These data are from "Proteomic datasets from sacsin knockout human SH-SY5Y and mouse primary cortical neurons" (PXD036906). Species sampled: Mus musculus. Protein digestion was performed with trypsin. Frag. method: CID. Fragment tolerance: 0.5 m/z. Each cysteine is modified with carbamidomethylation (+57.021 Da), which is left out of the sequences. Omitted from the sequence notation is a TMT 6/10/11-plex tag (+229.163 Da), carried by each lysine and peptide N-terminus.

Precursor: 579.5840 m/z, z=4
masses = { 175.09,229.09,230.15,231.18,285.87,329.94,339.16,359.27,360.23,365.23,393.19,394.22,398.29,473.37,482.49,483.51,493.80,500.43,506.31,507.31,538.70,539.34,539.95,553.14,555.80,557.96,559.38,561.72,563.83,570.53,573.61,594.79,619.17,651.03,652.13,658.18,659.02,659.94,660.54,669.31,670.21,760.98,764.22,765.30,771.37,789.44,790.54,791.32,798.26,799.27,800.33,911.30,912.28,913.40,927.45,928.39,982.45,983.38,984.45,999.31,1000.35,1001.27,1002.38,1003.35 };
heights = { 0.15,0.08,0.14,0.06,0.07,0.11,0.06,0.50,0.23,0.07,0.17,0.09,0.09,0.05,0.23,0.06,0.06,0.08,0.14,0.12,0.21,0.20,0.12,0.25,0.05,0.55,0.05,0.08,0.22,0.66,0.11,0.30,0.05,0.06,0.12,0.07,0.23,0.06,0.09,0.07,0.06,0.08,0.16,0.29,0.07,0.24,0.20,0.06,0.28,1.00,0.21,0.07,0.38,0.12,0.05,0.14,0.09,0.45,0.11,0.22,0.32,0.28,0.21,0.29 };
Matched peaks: y3++ 285.87 | y5++ 398.29 | y2 473.37 | y3 570.53 | y9++ 594.79 | y10++ 659.02 | b13++ 760.98 | y12++ 764.22 | b6-H2O 771.37 | b6 789.44 | b8-NH3 982.45
Ranked matches:
1. TATGTQPLQPPQAPQPPK [90%]
Modifications: only the fixed ones; Formula: C98[13C]8H173N25[15N]2O30; Calculated monoisotopic mass: 2314.3051 Da; Error: +0.8 ppm; Intensity explained: 18%; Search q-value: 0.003; Species: Mus musculus; Observed mass: 2314.307 Da